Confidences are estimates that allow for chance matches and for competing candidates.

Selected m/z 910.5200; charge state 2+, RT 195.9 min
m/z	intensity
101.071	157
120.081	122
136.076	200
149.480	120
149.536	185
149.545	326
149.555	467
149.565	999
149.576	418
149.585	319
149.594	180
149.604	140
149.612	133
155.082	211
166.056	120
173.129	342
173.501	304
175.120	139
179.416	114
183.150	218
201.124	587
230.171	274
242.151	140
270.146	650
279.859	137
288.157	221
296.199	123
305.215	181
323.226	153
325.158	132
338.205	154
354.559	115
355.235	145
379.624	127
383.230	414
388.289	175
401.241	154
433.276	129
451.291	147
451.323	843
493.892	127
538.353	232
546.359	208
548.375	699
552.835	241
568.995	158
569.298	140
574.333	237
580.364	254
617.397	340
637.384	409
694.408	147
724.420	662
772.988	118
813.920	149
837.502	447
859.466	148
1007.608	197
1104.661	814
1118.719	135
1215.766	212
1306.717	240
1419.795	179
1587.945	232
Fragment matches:
451.323: y1 +K(tmtpro)
580.364: y2 +E
637.384: y3 +G
724.420: y4 +S
837.502: y5 +L
1007.608: y7 +GI
1104.661: y8 +P
552.835: y8^2
1306.717: y10 +DS
1419.795: y11 +I
201.124: b2 +SI
288.157: b3 +S
401.241: b4 +I
270.146: b3-18
383.230: b4-18
173.129: a2
305.215: whole tag
Best candidate: SISIIDSPGILSGEK(tmtpro) - near certain
Chemical formula: C74[13C]7H139N17[15N]2O27
Calculated monoisotopic mass: 1819.0263 Da
Precursor error: -0.5 ppm
Explained intensity: 40%
Protein: EH domain-containing protein 4 (Ehd4, Q9EQP2)
Residues: 151-165
Measured neutral mass: 1819.025 Da

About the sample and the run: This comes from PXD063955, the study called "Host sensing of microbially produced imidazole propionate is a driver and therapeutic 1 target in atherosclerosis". Sampled organism(s): Mus musculus. The protease here was trypsin. Acquired on Orbitrap Fusion with HCD.